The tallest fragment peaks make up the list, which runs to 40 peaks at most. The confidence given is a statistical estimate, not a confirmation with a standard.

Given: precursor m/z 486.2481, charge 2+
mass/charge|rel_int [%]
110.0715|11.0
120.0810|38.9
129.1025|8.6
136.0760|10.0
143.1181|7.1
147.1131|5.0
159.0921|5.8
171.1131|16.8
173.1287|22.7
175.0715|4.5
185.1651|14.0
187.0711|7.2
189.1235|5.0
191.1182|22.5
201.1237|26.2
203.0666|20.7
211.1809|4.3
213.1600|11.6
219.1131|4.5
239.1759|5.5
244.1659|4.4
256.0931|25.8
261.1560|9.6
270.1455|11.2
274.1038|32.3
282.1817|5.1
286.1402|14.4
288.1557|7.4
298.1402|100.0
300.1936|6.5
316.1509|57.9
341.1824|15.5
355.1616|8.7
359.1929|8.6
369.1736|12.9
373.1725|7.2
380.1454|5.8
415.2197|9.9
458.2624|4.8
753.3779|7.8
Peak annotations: y(1) +K (147.1131) | y(2) +N (261.1560) | y(6) (753.3779) | b(2) +AF (219.1131) | y(1)-H2O (129.1025) | a(2) (191.1182) | immonium F (120.0810) | immonium Y (136.0760)
Candidates, best first:
- AFTDYLNK (strong)
Chemical formula: C45H66N10O14
Precursor error: +5.8 ppm
Cleavages seen: 3 of 7
Protein: Protein MEMO1 (A0A8R2AJF4)
Neutral mass: 970.482 Da

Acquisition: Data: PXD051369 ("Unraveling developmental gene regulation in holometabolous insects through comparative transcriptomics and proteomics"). The sample was obtained from Bombyx mori. Recorded for this sample: material: whole animal; time: egg, freshly laid (white); stage: egg. Enzyme used for proteolysis: trypsin. Spectra from Orbitrap Exploris 480, fragmentation method HCD.